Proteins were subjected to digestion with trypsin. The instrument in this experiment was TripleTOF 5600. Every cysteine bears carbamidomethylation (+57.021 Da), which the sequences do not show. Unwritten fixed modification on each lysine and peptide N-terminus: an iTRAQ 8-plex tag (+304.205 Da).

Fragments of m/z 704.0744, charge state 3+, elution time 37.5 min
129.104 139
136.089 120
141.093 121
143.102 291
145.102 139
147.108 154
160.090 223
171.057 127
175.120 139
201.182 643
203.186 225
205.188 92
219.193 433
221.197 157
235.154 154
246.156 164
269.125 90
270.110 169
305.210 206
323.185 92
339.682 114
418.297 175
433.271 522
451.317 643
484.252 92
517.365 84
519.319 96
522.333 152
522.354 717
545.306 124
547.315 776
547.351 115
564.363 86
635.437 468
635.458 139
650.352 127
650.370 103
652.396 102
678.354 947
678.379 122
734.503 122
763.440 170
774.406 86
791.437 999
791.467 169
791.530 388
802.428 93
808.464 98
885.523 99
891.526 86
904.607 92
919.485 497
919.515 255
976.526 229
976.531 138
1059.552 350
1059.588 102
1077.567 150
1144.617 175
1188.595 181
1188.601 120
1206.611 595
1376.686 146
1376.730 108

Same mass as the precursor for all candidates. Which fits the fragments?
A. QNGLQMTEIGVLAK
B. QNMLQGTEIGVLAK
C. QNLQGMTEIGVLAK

It is B, QNMLQGTEIGVLAK. b and y ions matched: 12 for A, 15 for B and 12 for C.

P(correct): 99%
Fragment assignments: 451.317 (y1); 522.354 (y2); 635.437 (y3); 734.503 (y4); 791.530 (y5); 904.607 (y6); 433.271 (b1); 547.315 (b2); 678.354 (b3); 791.437 (b4); 919.485 (b5); 976.526 (b6); 1077.567 (b7); 1206.611 (b8); 1376.730 (b10); 774.406 (b4-NH3); 1059.552 (b7-H2O); 1188.601 (b8-H2O); 519.319 (a2); 650.352 (a3); 763.440 (a4); 305.210 (whole tag)